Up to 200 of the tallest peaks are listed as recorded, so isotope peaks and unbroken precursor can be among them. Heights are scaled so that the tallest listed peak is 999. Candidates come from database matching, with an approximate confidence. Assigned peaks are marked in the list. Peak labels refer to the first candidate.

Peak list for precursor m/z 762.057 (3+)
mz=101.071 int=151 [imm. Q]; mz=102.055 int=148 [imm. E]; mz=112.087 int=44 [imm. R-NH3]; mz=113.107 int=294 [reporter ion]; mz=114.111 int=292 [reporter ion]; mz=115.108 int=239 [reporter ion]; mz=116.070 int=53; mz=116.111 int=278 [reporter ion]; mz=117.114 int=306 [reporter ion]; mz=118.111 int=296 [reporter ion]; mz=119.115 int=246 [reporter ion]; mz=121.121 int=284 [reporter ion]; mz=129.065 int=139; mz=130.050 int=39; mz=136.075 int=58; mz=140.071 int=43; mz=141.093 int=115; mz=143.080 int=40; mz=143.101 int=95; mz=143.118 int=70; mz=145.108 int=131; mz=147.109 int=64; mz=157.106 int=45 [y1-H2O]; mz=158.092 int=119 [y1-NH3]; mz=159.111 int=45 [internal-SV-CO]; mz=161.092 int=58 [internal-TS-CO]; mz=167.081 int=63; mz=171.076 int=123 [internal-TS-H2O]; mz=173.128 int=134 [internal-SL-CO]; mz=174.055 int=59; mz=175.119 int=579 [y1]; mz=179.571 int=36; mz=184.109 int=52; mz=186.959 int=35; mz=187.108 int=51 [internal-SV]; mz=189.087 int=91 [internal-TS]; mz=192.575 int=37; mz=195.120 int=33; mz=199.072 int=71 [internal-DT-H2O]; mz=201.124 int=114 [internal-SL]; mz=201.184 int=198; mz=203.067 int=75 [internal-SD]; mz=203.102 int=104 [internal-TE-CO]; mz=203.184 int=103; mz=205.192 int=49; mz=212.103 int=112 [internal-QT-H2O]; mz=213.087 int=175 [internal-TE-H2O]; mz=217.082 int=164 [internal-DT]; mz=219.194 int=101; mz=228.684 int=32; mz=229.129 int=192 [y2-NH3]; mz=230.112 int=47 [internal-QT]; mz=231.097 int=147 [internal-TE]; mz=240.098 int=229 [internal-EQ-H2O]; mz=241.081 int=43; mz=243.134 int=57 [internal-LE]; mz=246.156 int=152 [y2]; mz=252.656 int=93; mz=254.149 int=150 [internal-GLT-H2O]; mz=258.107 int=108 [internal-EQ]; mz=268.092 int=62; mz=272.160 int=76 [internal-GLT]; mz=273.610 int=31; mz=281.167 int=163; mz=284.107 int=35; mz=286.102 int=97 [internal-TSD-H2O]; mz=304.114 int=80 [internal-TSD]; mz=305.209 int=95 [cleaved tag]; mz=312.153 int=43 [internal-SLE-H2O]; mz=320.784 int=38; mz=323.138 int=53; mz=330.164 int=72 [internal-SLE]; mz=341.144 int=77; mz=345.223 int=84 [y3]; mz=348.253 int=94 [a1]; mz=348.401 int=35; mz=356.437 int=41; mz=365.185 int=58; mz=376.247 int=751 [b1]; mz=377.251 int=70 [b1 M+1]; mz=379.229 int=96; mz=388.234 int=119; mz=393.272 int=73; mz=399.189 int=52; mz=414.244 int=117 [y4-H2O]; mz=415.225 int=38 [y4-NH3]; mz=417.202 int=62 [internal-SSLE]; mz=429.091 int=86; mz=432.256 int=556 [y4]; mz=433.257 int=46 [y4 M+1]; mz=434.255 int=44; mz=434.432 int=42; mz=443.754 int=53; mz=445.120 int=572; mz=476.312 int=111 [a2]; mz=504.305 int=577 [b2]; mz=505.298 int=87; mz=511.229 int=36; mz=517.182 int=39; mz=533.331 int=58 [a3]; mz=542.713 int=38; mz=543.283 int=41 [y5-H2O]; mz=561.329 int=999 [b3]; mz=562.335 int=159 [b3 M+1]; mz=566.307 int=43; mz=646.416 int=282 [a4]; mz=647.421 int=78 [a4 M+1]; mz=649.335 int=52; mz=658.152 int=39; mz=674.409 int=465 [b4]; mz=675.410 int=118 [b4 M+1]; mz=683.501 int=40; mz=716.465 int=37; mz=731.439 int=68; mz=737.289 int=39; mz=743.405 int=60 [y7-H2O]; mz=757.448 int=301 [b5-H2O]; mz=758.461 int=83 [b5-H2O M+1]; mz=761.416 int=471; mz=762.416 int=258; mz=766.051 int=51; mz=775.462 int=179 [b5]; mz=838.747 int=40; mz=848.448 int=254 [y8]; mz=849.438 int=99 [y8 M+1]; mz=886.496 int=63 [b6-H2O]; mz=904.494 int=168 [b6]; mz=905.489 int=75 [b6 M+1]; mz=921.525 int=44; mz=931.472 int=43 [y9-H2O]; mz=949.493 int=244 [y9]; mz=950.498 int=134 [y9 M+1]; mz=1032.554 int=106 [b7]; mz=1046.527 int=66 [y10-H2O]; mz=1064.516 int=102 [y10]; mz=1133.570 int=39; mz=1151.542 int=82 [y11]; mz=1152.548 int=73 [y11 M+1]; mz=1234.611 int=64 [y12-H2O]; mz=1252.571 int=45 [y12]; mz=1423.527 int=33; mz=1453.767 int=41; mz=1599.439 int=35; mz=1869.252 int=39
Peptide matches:
1. (+304.21)-AQGLTEQTSDTSSLESVAR	99%
Modified residues: an iTRAQ 8-plex tag on the N-terminus | Monoisotopic mass: 2283.1497 Da | Matched intensity: 72% | Protein match: Nuclear transcription factor, X-box binding 1 (Nfx1, A0ABK0M1C8) | Observed mass: 2283.149 Da

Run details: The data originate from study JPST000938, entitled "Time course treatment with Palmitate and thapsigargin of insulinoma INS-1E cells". The material is from Rattus rattus. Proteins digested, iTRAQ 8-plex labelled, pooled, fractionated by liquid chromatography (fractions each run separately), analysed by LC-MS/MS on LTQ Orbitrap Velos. The sample: material: INS-1E insulinoma cells; strain: INS-1E. Proteins were digested with trypsin. Acquisition: HCD on LTQ Orbitrap Velos.